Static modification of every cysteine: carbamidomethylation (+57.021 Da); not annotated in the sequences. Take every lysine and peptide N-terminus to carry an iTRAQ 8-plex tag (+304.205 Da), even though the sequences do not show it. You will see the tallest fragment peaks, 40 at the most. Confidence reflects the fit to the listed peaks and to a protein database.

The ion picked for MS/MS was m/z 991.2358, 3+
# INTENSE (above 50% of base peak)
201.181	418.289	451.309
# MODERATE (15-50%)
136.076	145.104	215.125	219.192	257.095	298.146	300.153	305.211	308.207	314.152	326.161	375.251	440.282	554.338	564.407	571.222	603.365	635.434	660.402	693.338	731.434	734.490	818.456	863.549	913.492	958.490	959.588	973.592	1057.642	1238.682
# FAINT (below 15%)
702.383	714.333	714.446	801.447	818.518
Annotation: 136.076 is imm(Y); 300.153 is int ALD; 305.211 is intact tag; 418.289 is b1; 564.407 is y2; 603.365 is b3; 635.434 is y3; 660.402 is b4; 731.434 is b5; 801.447 is b6-NH3; 818.456 is b6; 863.549 is y5; 973.592 is y6-H2O; 1238.682 is b10
Proposed peptide: IGQGASGTVYTALDIATGQEVAIK
Chance of being right: 90%
Modifications: only the fixed ones
Precursor error: +12.4 ppm
Matched intensity: 39%
From protein: Serine/threonine-protein kinase PAK 3 (Pak3, Q62829)
Residues: 274-297
Observed mass: 2970.686 Da
Order not fixed by the main ion series: G2-Q3, G7-Y10, T11-Q19, E20-V21, I23-K24

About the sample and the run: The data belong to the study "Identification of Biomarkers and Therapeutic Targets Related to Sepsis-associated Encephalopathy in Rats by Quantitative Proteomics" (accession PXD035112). The analysed material came from Rattus norvegicus. The peptides result from digestion with trypsin. Analysis was carried out on TripleTOF 5600.